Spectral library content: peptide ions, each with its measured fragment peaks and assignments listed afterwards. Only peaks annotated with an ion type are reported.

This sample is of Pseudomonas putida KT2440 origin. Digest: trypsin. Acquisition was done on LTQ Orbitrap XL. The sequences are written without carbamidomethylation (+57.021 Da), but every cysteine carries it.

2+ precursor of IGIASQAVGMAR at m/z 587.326
{86.097, 1000} [immonium L/I]
{890.448, 296} [y9]
{819.410, 270} [y8]
{604.324, 170} [y6]
{434.217, 117} [y4]
{171.112, 112} [b2]
{732.378, 102} [y7]
{284.195, 92} [b3]
{242.149, 75} [int(GIA)]
{533.286, 75} [y5]
{175.119, 63} [y1]
{1060.560, 61} [y11]
Certainty: secure, 99%

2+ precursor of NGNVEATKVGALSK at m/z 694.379
{1003.577, 1000} [y10]
{286.113, 970} [b3]
{685.864, 667} [parent-NH3++]
{874.532, 576} [y9]
{172.071, 526} [b2]
{234.144, 423} [y2]
{385.184, 373} [b4]
{475.285, 349} [y5]
{803.501, 321} [y8]
{1102.650, 317} [y11]
{574.358, 222} [y6]
{258.118, 205} [a3]
{637.360, 204} [y13++]
{608.841, 119} [y12++]
{685.377, 119} [parent-H2O++]
{147.112, 67} [y1]
{129.102, 56} [y1-H2O]
{269.088, 55} [b3-NH3]
{357.189, 54} [a4]
Certainty: secure, 99%

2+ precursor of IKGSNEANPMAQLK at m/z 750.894
{129.102, 1000} [y1-H2O]
{1259.595, 492} [y12]
{694.352, 287} [y13++]
{687.381, 196} [y6]
{242.186, 146} [b2]
{147.113, 80} [y1]
{260.196, 66} [y2]
{814.406, 63} [b8]
{872.470, 53} [y8]
{742.387, 44} [parent-NH3++]
{801.433, 42} [y7]
{1241.589, 38} [b12]
{459.291, 20} [y4]
Certainty: secure, 99%

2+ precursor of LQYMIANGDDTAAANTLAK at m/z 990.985
{1332.632, 1000} [y14]
{242.149, 873} [b2]
{405.211, 788} [b3]
{1261.600, 508} [y13]
{1147.551, 440} [y12]
{295.110, 302} [int(YM)]
{1445.720, 295} [y15]
{536.253, 291} [b4]
{1576.758, 168} [y16]
{1739.838, 135} [y17]
{617.359, 122} [y6]
{975.507, 90} [y10]
{688.400, 84} [y7]
{546.321, 81} [y5]
{408.196, 72} [int(YMI)]
{267.115, 35} [int(YM-CO)]
{860.479, 35} [y9]
Certainty: secure, 99%